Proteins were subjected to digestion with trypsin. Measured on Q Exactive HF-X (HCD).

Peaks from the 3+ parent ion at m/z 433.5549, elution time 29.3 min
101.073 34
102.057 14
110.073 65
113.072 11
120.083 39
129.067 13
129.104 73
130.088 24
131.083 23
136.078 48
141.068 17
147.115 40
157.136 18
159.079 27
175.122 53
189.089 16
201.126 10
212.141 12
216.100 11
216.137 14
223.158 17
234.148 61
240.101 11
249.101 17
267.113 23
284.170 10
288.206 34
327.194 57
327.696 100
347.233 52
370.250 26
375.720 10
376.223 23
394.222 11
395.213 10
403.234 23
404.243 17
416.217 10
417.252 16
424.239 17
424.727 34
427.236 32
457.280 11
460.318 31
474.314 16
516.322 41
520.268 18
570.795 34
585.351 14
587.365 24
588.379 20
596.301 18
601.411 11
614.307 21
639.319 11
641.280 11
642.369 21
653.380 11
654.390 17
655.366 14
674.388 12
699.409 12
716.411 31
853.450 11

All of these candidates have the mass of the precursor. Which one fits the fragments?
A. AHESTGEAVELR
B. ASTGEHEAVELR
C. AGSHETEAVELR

Pick B, ASTGEHEAVELR. The number of matched b and y ions is 5 for A, 9 for B and 7 for C.

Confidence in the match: very high
Fragment annotation: 102.057 = imm(E), 110.073 = imm(H), 131.083 = a2, 141.068 = b2-H2O, 159.079 = b2, 175.122 = y1, 288.206 = y2, 417.252 = y3, 427.236 = y7²⁺, 516.322 = y4, 520.268 = y9²⁺, 570.795 = y10²⁺, 587.365 = y5, 614.307 = y11²⁺, 716.411 = y6